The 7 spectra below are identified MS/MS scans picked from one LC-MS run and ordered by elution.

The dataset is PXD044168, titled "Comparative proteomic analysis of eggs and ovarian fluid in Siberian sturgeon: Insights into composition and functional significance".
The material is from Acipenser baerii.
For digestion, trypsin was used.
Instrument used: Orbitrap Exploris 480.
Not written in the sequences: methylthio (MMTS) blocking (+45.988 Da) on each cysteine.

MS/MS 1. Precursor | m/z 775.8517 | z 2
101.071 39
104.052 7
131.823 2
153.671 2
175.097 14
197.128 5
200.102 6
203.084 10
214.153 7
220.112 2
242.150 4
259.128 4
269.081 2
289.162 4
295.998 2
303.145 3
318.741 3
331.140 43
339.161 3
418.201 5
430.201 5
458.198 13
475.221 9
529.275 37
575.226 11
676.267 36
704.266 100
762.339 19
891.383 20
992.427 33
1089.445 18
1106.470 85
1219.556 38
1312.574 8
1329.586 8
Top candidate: MAQINTENTEENR isolated at M+1
Chance of being right: 0.99
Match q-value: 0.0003; Neutral mass: 1549.689 Da (M+1 peak); Residues the ladder does not order: M1-A2, N8-E10, N12-R13
Fragment ions: [(289.16, "y2"), (418.20, "y3"), (762.34, "y6"), (891.38, "y7"), (992.43, "y8"), (1106.47, "y9"), (1219.56, "y10"), (203.08, "b2"), (331.14, "b3"), (1089.45, "y9-NH3"), (1329.59, "y11-H2O"), (303.15, "a3"), (200.10, "internal AQ"), (214.15, "internal QI-CO"), (242.15, "internal QI"), (101.07, "immonium Q"), (104.05, "immonium M")]

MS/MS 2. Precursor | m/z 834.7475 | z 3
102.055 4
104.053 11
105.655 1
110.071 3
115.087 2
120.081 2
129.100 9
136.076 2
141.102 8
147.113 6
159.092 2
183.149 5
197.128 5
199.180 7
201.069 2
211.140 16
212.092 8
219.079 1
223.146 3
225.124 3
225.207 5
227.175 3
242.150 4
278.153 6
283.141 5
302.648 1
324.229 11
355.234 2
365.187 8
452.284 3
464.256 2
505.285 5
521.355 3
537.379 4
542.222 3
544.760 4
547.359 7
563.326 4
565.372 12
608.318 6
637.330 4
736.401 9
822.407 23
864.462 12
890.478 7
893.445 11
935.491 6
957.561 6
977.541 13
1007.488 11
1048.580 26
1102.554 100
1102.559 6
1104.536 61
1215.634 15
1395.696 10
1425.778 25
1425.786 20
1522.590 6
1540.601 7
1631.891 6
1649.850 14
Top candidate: LLSGEHVGALAMSEPNAGSDVVSMK isolated at M+3
Chance of being right: 0.99
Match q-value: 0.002; Neutral mass: 2501.221 Da (M+3 peak); Residues the ladder does not order: S3-H6, G8-A9, M12-E14, G18-D20
Fragment ions: [(147.11, "y1"), (278.15, "y2"), (365.19, "y3"), (464.26, "y4"), (563.33, "y5"), (822.41, "y8"), (893.45, "y9"), (1007.49, "y10"), (1104.54, "y11"), (227.18, "b2"), (637.33, "b6"), (736.40, "b7"), (864.46, "b9"), (977.54, "b10"), (1048.58, "b11"), (1395.70, "b14"), (1102.55, "b23-H2O^2"), (199.18, "a2"), (201.07, "internal MS-H2O"), (219.08, "internal MS"), (242.15, "internal GAL"), (283.14, "internal PNA"), (542.22, "internal PNAGSD"), (102.06, "immonium E"), (104.05, "immonium M"), (110.07, "immonium H")]

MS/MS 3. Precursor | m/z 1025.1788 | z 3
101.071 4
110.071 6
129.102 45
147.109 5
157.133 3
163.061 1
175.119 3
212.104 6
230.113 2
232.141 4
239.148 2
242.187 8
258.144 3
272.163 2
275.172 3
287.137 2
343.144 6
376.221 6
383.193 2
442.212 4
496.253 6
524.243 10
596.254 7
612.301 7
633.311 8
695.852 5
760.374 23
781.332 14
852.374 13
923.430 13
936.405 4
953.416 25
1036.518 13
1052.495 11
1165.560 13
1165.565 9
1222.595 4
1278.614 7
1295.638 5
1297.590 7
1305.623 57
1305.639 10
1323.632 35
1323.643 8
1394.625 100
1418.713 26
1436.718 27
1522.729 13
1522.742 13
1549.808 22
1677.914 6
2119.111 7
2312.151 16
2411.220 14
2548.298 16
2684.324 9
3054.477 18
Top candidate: ALSDHHVYLEGTLLKPNMVTAGQACTQK isolated at M+2
Chance of being right: 0.99
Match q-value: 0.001; Neutral mass: 3072.515 Da (M+2 peak); Residues the ladder does not order: A1-S3, D4-H5, N17-M18, G22-Q23, A24-C25, Q27-K28
Fragment ions: [(275.17, "y2"), (376.22, "y3"), (596.25, "y5"), (781.33, "y7"), (852.37, "y8"), (953.42, "y9"), (1052.50, "y10"), (1297.59, "y12"), (1394.63, "y13"), (1522.73, "y14"), (2312.15, "y21"), (2411.22, "y22"), (2548.30, "y23"), (272.16, "b3"), (524.24, "b5"), (760.37, "b7"), (923.43, "b8"), (1036.52, "b9"), (1165.57, "b10"), (1222.60, "b11"), (1323.63, "b12"), (1436.72, "b13"), (1549.81, "b14"), (1677.91, "b15"), (2119.11, "b19"), (129.10, "y1-H2O"), (258.14, "y2-NH3"), (936.41, "y9-NH3"), (1305.62, "b12-H2O"), (1418.71, "b13-H2O"), (157.13, "a2"), (496.25, "a5"), (1295.64, "a12"), (212.10, "internal PN"), (230.11, "internal TQ"), (242.19, "internal LK"), (343.14, "internal PNM"), (442.21, "internal PNMV"), (101.07, "immonium Q"), (110.07, "immonium H")]

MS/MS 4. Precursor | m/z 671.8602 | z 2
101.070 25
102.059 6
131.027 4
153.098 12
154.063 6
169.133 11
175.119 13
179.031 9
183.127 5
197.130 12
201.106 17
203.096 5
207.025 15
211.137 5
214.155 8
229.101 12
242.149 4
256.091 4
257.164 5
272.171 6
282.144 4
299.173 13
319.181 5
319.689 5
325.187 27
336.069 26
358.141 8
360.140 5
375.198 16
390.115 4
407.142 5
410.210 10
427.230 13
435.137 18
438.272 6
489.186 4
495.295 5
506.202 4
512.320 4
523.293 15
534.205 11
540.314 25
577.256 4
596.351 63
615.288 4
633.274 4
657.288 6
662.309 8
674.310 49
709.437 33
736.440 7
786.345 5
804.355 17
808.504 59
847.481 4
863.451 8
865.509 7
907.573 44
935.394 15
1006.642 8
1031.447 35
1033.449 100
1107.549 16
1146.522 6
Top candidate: GCEVVVIPAGVPR isolated at M+1
Chance of being right: 0.90
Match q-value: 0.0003; Neutral mass: 1341.706 Da (M+1 peak); Residues the ladder does not order: G1-C2, P8-V11
Fragment ions: [(175.12, "y1"), (272.17, "y2"), (596.35, "y6"), (709.44, "y7"), (808.50, "y8"), (907.57, "y9"), (1006.64, "y10"), (207.03, "b2"), (336.07, "b3"), (435.14, "b4"), (534.21, "b5"), (633.27, "b6"), (179.03, "a2"), (407.14, "a4"), (325.19, "internal PAGV")]

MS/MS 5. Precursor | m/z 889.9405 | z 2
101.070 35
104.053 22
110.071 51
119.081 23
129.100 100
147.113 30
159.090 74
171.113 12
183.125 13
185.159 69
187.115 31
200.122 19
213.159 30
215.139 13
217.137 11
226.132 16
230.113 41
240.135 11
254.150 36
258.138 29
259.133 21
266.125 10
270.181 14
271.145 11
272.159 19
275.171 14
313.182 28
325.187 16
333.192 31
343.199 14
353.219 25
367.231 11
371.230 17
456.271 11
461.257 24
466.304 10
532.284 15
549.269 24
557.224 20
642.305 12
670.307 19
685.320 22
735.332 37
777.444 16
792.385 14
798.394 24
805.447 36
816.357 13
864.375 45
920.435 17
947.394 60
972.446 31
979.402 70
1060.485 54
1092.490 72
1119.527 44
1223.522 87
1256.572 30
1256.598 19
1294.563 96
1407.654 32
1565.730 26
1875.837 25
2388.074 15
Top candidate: VLGTLAMIDEGETDWK isolated at M+1
Chance of being right: 0.99
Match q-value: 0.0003; Neutral mass: 1777.866 Da (M+1 peak); Residues the ladder does not order: V1-L2, G11-E12, T13-D14
Fragment ions: [(147.11, "y1"), (333.19, "y2"), (549.27, "y4"), (735.33, "y6"), (864.38, "y7"), (979.40, "y8"), (1092.49, "y9"), (1223.52, "y10"), (1294.56, "y11"), (1407.65, "y12"), (1565.73, "y14"), (213.16, "b2"), (270.18, "b3"), (371.23, "b4"), (353.22, "b4-H2O"), (466.30, "b5-H2O"), (254.15, "internal LGT-H2O"), (272.16, "internal LGT"), (343.20, "internal GTLA"), (104.05, "immonium M"), (159.09, "immonium W")]

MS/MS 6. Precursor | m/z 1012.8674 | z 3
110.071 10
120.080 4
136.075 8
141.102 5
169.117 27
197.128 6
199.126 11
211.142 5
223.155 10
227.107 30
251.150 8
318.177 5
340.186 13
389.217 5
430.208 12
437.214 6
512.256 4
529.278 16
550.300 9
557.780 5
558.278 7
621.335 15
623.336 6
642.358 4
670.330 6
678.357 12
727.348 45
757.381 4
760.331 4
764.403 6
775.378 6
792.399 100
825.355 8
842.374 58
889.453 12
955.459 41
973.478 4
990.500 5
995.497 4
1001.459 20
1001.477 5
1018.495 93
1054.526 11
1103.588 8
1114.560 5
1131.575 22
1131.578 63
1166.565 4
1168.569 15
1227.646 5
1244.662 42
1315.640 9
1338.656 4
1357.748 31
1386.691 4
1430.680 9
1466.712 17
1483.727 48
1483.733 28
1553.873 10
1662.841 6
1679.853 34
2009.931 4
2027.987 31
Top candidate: HIADLAGNPELILPVPAFNVIN(+0.98)GGSHAGNK
Chance of being right: 0.99
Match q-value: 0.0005; Neutral mass: 3035.580 Da; Residues the ladder does not order: H1-I2, A3-D4, P14-V15, P16-A17, G24-H26, G28-K30
Fragment ions: [(318.18, "y3"), (389.22, "y4"), (670.33, "y7"), (727.35, "y8"), (842.37, "y9"), (955.46, "y10"), (1054.53, "y11"), (1168.57, "y12"), (1315.64, "y13"), (1483.73, "y15"), (1679.85, "y17"), (251.15, "b2"), (437.21, "b4"), (550.30, "b5"), (621.34, "b6"), (678.36, "b7"), (792.40, "b8"), (889.45, "b9"), (1018.50, "b10"), (1131.58, "b11"), (1244.66, "b12"), (1357.75, "b13"), (1553.87, "b15"), (825.36, "y9-NH3"), (1466.71, "y15-NH3"), (775.38, "b8-NH3"), (1001.48, "b10-NH3"), (1114.56, "b11-NH3"), (557.78, "b11-NH3^2"), (1227.65, "b12-NH3"), (223.16, "a2"), (764.40, "a8"), (990.50, "a10"), (1103.59, "a11"), (197.13, "internal PV"), (211.14, "internal LP"), (340.19, "internal PEL"), (430.21, "internal PAFN"), (529.28, "internal PAFNV"), (642.36, "internal PAFNVI"), (110.07, "immonium H"), (120.08, "immonium F")]

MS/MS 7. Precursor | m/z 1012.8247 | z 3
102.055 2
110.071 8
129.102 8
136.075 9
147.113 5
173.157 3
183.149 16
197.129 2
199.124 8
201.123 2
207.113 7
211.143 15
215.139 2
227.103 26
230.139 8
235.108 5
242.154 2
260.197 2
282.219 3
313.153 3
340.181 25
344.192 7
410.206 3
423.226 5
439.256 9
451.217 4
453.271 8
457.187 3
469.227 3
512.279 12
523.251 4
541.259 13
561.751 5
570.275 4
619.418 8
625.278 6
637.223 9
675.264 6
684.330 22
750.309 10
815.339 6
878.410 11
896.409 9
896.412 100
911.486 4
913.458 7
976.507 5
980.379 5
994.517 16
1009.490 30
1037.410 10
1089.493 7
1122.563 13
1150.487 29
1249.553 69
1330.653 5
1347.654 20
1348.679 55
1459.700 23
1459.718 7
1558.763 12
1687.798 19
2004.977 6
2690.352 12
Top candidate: YASICQMHGIVPIVEPEILPDGDHDLK isolated at M+1
Chance of being right: 0.99
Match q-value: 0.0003; Neutral mass: 3035.452 Da (M+1 peak); Residues the ladder does not order: Y1-A2, S3-H8, P12-I13, P16-I18, P20-D21, G22-D23, H24-D25
Fragment ions: [(147.11, "y1"), (260.20, "y2"), (512.28, "y4"), (684.33, "y6"), (896.41, "y8"), (1009.49, "y9"), (1348.68, "y12"), (235.11, "b2"), (980.38, "b8"), (1037.41, "b9"), (1150.49, "b10"), (1249.55, "b11"), (625.28, "b11^2"), (1459.70, "b13"), (1558.76, "b14"), (1687.80, "b15"), (129.10, "y1-H2O"), (878.41, "y8-H2O"), (1330.65, "y12-H2O"), (207.11, "a2"), (183.15, "internal PI-CO"), (197.13, "internal VP"), (201.12, "internal SI"), (211.14, "internal PI"), (227.10, "internal EP"), (439.26, "internal PIVE"), (453.27, "internal PEIL"), (469.23, "internal EPEI"), (637.22, "internal PDGDHD"), (102.06, "immonium E"), (110.07, "immonium H"), (136.08, "immonium Y")]